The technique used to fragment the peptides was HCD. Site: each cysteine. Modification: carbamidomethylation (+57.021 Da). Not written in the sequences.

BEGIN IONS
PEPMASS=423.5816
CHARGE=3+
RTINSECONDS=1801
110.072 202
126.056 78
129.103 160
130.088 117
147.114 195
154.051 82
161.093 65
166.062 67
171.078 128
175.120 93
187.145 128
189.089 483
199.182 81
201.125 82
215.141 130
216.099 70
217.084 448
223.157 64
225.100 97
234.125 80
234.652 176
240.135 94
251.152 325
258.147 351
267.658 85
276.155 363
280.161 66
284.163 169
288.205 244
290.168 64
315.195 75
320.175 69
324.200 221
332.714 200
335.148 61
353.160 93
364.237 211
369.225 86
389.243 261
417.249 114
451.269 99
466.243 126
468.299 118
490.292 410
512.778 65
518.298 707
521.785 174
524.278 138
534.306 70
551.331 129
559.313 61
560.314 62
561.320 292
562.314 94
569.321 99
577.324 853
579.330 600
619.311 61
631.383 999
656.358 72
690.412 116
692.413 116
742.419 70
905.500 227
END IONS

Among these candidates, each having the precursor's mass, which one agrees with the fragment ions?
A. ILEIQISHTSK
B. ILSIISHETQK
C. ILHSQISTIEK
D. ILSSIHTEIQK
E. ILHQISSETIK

Option C, ILHSQISTIEK. b and y ions with a match: 3 for A, 2 for B, 13 for C, 2 for D and 7 for E.

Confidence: 99%
Assigned peaks: {"Imm-H": 110.072, "y1-H2O": 129.103, "y1-NH3": 130.088, "y1": 147.114, "int ST-CO": 161.093, "int ST-H2O": 171.078, "int TI-CO": 187.145, "int ST": 189.089, "a2": 199.182, "int IS": 201.125, "int TI": 215.141, "int SQ": 216.099, "int LH-CO": 223.157, "int HS": 225.100, "int LH": 251.152, "y2-H2O": 258.147, "y2": 276.155, "y5-H2O²⁺": 280.161, "b5²⁺": 290.168, "int HSQ-H2O": 335.148, "int HSQ": 353.160, "b3": 364.237, "y3": 389.243, "b4": 451.269, "int LHSQ": 466.243, "y4": 490.292, "y9-H2O²⁺": 512.778, "y9²⁺": 521.785, "a5": 551.331, "y5-H2O": 559.313, "b5-H2O": 561.320, "y10-H2O²⁺": 569.321, "y5": 577.324, "b5": 579.330, "y6": 690.412, "b6": 692.413, "y8": 905.500}